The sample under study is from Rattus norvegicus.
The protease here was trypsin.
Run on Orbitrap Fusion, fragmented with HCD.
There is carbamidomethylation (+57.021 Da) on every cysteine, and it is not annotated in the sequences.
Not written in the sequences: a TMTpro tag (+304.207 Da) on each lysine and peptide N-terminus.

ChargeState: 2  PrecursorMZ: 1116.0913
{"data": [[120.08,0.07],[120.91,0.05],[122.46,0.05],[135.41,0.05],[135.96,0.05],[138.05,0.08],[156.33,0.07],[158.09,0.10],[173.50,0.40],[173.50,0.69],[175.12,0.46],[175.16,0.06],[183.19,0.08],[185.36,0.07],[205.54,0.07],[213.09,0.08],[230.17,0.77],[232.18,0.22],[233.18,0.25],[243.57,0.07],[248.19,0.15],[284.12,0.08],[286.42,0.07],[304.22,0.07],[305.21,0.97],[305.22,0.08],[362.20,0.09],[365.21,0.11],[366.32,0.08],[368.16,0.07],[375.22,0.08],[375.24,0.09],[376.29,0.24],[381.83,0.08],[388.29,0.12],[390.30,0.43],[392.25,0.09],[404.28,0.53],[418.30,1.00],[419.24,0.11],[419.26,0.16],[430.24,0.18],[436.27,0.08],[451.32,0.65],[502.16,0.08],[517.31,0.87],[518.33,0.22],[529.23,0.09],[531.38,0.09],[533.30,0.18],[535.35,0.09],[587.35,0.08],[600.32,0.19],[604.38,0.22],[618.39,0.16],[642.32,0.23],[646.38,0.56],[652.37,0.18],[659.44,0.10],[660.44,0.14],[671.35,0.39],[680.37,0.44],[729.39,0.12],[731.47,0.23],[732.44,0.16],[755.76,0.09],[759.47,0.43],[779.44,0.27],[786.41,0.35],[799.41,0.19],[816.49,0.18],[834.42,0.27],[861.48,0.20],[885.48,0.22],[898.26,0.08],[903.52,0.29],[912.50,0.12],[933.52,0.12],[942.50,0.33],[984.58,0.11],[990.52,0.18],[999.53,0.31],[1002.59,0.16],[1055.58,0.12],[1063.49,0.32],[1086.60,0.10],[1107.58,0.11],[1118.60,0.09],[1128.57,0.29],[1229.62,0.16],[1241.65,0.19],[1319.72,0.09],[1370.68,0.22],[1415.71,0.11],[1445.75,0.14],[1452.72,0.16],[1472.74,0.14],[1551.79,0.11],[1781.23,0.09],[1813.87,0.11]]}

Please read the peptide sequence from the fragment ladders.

The precursor, m/z 1116.0913 with charge state 2+, has neutral mass 2230.168 Da.

y series | from C-terminus | start H2O + H+ (19.018):
y1 175.12: +156.10 = R
y3 375.24: +200.12 = a gap that fits L/I + S, or T + V (order open)
y5 517.31: +142.07 = perhaps A + A
y7 729.39: +212.08 = a gap that fits D + P (order open)
y8 786.41: +57.02 = G
y9 885.48: +99.07 = V
y11 1128.57: +243.09 = a gap that fits D + Q, or E + N, or G + W (order open)
y12 1241.65: +113.08 = L/I
y13 1370.68: +129.03 = E
y? 1813.87: +443.19 = an open gap
Mass difference, last y ion to MH+: 417.31 = L/I with the terminal +304.21

The b-ion series, read from the N-terminus, with a start of 1.007 (one proton):
b1 418.30: +417.29 = L/I with the terminal +304.21
b2 604.38: +186.08 = W
b3 732.44: +128.06 = Q
b4 861.48: +129.04 = E
b5 990.52: +129.04 = E
b? 1445.75: +455.23 = an open gap

The steps fix LWQEEL<243.09>VG<212.08><142.07><200.12>R, where a mass stands for residues that they leave open. Each L may be isoleucine.

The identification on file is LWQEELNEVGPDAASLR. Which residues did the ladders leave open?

NE accounts for the 243.09 gap (calc. 243.086).
PD accounts for the 212.08 gap (calc. 212.080).
AA accounts for the 142.07 gap (calc. 142.074).
SL accounts for the 200.12 gap (calc. 200.116).
Total: 2230.155 Da calculated, 2230.168 Da from the precursor.

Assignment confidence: 90%
Assigned peaks:
- 158.09: y1-NH3
- 175.12: y1
- 284.12: int PDA
- 305.21: whole tag
- 375.24: y3
- 390.30: a1
- 418.30: b1
- 517.31: y5
- 604.38: b2
- 729.39: y7
- 732.44: b3
- 786.41: y8
- 861.48: b4
- 885.48: y9
- 990.52: b5
- 1107.58: prec-NH3 2+
- 1128.57: y11
- 1241.65: y12
- 1370.68: y13
- 1445.75: b9
- 1813.87: y16